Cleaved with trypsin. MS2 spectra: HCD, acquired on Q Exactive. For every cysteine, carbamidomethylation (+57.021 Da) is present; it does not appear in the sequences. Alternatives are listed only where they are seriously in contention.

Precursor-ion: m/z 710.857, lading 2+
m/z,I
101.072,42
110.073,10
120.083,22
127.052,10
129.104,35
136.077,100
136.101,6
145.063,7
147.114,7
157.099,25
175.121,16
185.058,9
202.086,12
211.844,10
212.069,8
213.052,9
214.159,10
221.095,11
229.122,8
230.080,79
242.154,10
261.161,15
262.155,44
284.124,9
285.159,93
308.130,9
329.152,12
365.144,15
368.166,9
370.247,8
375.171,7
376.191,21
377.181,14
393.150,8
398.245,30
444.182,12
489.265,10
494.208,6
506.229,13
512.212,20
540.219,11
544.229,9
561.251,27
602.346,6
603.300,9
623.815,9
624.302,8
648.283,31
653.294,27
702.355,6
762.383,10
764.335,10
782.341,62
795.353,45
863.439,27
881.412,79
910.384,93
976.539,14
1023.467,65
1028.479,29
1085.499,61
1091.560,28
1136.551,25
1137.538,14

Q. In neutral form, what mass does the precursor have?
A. 1419.699 Da. Working: subtract the proton mass 1.00728 from the m/z, then multiply by 2.

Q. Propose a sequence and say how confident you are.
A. GVQLIDFSPCER, probability 0.99

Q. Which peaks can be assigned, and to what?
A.
ion	m/z
immonium Q	101.072
immonium F	120.083
a2	129.104
b2	157.099
y1	175.121
b3	285.159
a4	370.247
IDF internal	376.191
b4	398.245
y4-17	544.229
y4	561.251
y10-17^2	624.302
y5	648.283
y6	795.353
y7	910.384
y8	1023.467
y9	1136.551

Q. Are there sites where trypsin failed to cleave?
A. No missed cleavages.

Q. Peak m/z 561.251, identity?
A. The ion y4 gives the peak at m/z 561.251; it corresponds to the last 4 residues (PCER), charge 1+.

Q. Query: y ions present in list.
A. y1, y4, y5, y6, y7, y8 and y9.

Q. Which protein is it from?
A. Eukaryotic translation initiation factor 3 subunit B (EIF3B, P55884), residues 375 to 386.